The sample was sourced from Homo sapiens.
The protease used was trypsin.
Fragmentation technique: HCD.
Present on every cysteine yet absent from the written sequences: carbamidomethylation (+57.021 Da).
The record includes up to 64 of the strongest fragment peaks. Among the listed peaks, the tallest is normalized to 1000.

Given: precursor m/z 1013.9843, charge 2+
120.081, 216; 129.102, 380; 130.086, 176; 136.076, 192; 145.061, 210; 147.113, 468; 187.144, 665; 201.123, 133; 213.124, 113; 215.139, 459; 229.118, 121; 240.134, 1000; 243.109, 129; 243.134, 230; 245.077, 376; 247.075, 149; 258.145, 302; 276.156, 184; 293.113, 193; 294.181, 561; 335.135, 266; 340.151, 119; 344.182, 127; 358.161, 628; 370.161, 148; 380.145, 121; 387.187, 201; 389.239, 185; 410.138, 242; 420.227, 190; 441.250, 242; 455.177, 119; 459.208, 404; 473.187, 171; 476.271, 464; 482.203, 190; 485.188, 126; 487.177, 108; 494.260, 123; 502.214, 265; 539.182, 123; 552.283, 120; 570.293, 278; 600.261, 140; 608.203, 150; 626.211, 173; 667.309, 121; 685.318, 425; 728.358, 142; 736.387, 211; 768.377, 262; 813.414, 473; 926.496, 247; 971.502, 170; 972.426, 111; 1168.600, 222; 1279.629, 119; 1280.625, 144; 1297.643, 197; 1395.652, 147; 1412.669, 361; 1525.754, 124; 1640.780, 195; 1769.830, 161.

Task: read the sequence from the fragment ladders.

Precursor neutral mass is 2025.954 Da (m/z 1013.9843, charge state 2+).

y series | from C-terminus | start H2O + H+ (19.018):
y1 147.113: +128.095 = K
y2 294.181: +147.068 = F
y3 441.250: +147.069 = F
y4 570.293: +129.043 = E
y5 685.318: +115.025 = D
y6 813.414: +128.096 = K
y7 926.496: +113.082 = L/I
y9 1168.600: +242.104 = a gap (could be N + Q, in either order)
y10 1297.643: +129.043 = E
y11 1412.669: +115.026 = D
y12 1525.754: +113.085 = L/I
y13 1640.780: +115.026 = D
y14 1769.830: +129.050 = E
How far from the last y ion to MH+? 257.13 = a gap (could be A + W, or E + K, or R + T, in either order)

b ladder from the N-terminus, baseline proton = 1.007:
b? 145.061: +144.054 = a gap (could be G + S, in either order)
b? 258.145: +113.084 = L/I
b? 387.187: +129.042 = E
b? 502.214: +115.027 = D

These steps get as far as <gap 144.054>LEDLDE<gap 242.104>LKDEFFK, leaving the gaps open. L = Leu or Ile.

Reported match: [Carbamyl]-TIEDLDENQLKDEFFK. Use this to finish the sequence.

144.054 Da is [Carbamyl]-T, whose residues add up to 144.053.
242.104 Da is NQ, whose residues add up to 242.102.
The whole peptide comes to 2025.953 Da, against 2025.954 measured.

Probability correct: 99%
Fragment ions: 120.081 is Imm-F, 129.102 is y1-H2O+, 130.086 is y1-NH3+, 145.061 is b1+, 147.113 is y1+, 201.123 is internal DL-CO, 215.139 is internal IE-CO, 229.118 is internal DL, 240.134 is b2-H2O+, 243.109 is internal NQ, 243.134 is internal IE, 245.077 is internal ED, 258.145 is b2+, 294.181 is y2+, 340.151 is internal IED-H2O, 358.161 is internal IED, 387.187 is b3+, 441.250 is y3+, 473.187 is internal EDLD, 487.177 is internal DENQ, 502.214 is b4+, 552.283 is y4-H2O+, 570.293 is y4+, 667.309 is y5-H2O+, 685.318 is y5+, 813.414 is y6+, 926.496 is y7+, 1168.600 is y9+, 1279.629 is y10-H2O+, 1280.625 is y10-NH3+, 1297.643 is y10+, 1395.652 is y11-NH3+, 1412.669 is y11+, 1525.754 is y12+, 1640.780 is y13+, 1769.830 is y14+